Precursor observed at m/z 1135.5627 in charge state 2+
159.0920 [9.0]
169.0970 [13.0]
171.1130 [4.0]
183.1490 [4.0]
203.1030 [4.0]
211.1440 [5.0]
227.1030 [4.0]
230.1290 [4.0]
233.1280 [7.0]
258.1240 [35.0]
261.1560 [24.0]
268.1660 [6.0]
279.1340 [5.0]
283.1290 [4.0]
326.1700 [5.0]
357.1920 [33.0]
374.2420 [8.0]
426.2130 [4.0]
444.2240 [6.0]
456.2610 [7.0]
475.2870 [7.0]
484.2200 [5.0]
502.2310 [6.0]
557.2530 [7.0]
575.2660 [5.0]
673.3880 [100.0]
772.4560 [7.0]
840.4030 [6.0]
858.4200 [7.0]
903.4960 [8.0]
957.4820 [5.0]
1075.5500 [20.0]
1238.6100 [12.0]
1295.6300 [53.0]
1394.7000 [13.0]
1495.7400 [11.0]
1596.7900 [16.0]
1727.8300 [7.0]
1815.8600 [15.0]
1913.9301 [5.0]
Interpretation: WAVVSMTTVGYGDMVPTTIGGK - near certain, 99%
Modifications: none | Molecular formula: C101H160N24O31S2 | Mass error: -0.6 ppm | Matched intensity: 78% | Bonds covered: 16 of 21 | Specificity: one end was not made by the enzyme | Order taken from the database: W1-A2, G12-D13, P16-T17, G20-K22
Matched peaks: Imm-W (159.0920); int. AV (171.1130); int. TT (203.1030); a2 (230.1290); b2 (258.1240); y3 (261.1560); b3 (357.1920); y4 (374.2420); b4 (456.2610); y5 (475.2870); y7 (673.3880); y8 (772.4560); b8-H2O (858.4200); y9 (903.4960); y11 (1075.5500); y12 (1238.6100); y13 (1295.6300); y14 (1394.7000); y15 (1495.7400); y16 (1596.7900); y17 (1727.8300); y19 (1913.9301)

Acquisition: Origin (species): Mus musculus. Sample conditions: material: brain. enzyme=trypsin. These spectra were measured on Q Exactive.